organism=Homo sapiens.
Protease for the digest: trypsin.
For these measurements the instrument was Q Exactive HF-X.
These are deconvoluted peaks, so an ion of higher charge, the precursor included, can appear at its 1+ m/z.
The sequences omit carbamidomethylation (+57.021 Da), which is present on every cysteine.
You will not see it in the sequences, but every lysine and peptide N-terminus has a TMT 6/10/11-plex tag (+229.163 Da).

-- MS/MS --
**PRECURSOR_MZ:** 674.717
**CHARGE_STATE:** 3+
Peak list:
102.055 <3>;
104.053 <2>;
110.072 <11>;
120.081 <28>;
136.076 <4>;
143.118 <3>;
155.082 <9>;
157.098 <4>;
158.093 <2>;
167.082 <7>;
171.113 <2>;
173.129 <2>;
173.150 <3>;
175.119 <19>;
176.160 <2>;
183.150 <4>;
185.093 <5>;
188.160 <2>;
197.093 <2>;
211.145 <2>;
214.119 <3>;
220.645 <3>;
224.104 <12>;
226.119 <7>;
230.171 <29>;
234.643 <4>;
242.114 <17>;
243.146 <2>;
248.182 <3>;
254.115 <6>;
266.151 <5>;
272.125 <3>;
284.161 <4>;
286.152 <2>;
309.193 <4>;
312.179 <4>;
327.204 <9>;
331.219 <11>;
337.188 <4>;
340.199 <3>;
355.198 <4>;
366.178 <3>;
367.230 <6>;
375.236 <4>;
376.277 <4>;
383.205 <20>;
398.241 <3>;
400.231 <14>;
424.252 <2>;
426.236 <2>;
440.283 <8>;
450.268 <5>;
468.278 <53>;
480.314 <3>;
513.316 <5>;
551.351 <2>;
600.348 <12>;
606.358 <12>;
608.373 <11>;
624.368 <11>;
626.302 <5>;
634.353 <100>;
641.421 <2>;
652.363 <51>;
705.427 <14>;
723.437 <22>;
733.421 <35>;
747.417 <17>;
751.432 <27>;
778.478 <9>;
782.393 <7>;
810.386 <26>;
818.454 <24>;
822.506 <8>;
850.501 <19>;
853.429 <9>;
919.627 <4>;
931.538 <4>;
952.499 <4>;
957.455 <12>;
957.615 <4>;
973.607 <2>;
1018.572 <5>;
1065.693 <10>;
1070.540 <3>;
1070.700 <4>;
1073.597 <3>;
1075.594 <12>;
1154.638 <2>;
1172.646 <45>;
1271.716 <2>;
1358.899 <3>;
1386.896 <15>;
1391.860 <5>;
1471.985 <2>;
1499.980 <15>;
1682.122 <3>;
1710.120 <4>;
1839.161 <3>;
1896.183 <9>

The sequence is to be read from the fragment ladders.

At charge 3+, a precursor m/z of 674.717 gives a neutral mass of 2021.129 Da.

y-ion series, C-terminus onward, starting at 19.018 (water plus a proton):
y1 175.119: +156.101 = R
y3 400.231: +225.112 = maybe P + Q; order not shown
y4 513.316: +113.085 = L/I
y5 600.348: +87.032 = S
y6 747.417: +147.069 = F
y7 818.454: +71.037 = A
y8 931.538: +113.084 = L/I
y9 1018.572: +87.034 = S
y10 1075.594: +57.022 = G
y11 1172.646: +97.052 = P
y12 1271.716: +99.070 = V
How far from the last y ion to MH+? 750.42 = residues left unassigned

b series, N-terminal end first, starting from the mass of a proton (1.007):
b1 331.219: +330.212 = T with the terminal +229.16
b2 468.278: +137.059 = H
b4 652.363: +184.085 = maybe P + S; order not shown
b5 751.432: +99.069 = V
b6 850.501: +99.069 = V

These singly charged ions give only part of the sequence: TH[184.085 Da]VVPGSLAFSL[225.112 Da]R. Mass does not tell L from I, so L stands for either.

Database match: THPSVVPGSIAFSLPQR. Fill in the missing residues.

PS weighs 184.085, for the gap of 184.085.
PQ weighs 225.111, for the gap of 225.112.
Calculated mass 2021.126 Da; observed 2021.129 Da.

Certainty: 99%
What each peak is: immonium H = 110.07, immonium F = 120.08, internal PG = 155.08, internal PS-CO = 157.10, y1-NH3 = 158.09, internal PS-H2O = 167.08, y1 = 175.12, internal LP-CO = 183.15, internal PS = 185.09, internal LP = 211.15, internal PGS-H2O = 224.10, internal PQ = 226.12, cleaved tag = 230.17, b2 2+ = 234.64, internal PGS = 242.11, internal PSV-H2O = 266.15, internal PSV = 284.16, y2-NH3 = 286.15, b1 = 331.22, internal PGSI = 355.20, y3-NH3 = 383.21, y3 = 400.23, internal SLPQ = 426.24, a2 = 440.28, b2-H2O = 450.27, b2 = 468.28, y4 = 513.32, y5 = 600.35, a4 = 624.37, b4-H2O = 634.35, b4 = 652.36, a5 = 723.44, b5-H2O = 733.42, y6 = 747.42, b5 = 751.43, y7 = 818.45, a6 = 822.51, b6 = 850.50, y8 = 931.54, y9 = 1018.57, b9-H2O = 1073.60, y10 = 1075.59, y11-H2O = 1154.64, y11 = 1172.65, y12 = 1271.72